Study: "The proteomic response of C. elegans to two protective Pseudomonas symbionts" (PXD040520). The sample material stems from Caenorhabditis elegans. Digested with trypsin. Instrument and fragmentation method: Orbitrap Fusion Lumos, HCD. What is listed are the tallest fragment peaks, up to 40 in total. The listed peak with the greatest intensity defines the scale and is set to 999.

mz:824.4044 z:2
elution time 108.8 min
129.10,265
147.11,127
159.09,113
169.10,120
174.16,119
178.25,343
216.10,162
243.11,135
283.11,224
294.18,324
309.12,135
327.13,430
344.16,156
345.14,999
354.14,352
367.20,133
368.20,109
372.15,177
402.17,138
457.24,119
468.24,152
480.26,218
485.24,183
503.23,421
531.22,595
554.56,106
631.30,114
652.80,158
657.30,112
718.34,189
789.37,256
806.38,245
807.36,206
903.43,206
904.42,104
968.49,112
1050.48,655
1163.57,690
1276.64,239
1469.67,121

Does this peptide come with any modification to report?
No, nothing to report.

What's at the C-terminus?
It is lysine (K).

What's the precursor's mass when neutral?
The neutral mass is 1646.794 Da, from (m/z − 1.00728) × 2.

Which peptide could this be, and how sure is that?
EGGGAIIFNASYSAYK (confidence 0.99)

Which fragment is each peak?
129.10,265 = y1-H2O
147.11,127 = y1
159.09,113 = ?
169.10,120 = ?
174.16,119 = ?
178.25,343 = ?
216.10,162 = a3
243.11,135 = int GGGA
283.11,224 = b4-H2O
294.18,324 = ?
309.12,135 = ?
327.13,430 = ?
344.16,156 = a5
345.14,999 = ?
354.14,352 = b5-H2O
367.20,133 = ?
368.20,109 = ?
372.15,177 = b5
402.17,138 = ?
457.24,119 = a6
468.24,152 = y4
480.26,218 = ?
485.24,183 = b6
503.23,421 = ?
531.22,595 = ?
554.56,106 = ?
631.30,114 = y5
652.80,158 = ?
657.30,112 = ?
718.34,189 = y6
789.37,256 = y7
806.38,245 = ?
807.36,206 = ?
903.43,206 = y8
904.42,104 = ?
968.49,112 = ?
1050.48,655 = y9
1163.57,690 = y10
1276.64,239 = y11
1469.67,121 = ?

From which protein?
Dehydrogenase/reductase SDR family member 4 (dhrs-4, G5EGA6), residues 138 to 153.

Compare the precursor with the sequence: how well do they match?
A theoretical m/z of 824.4043 puts the error at +0.1 ppm.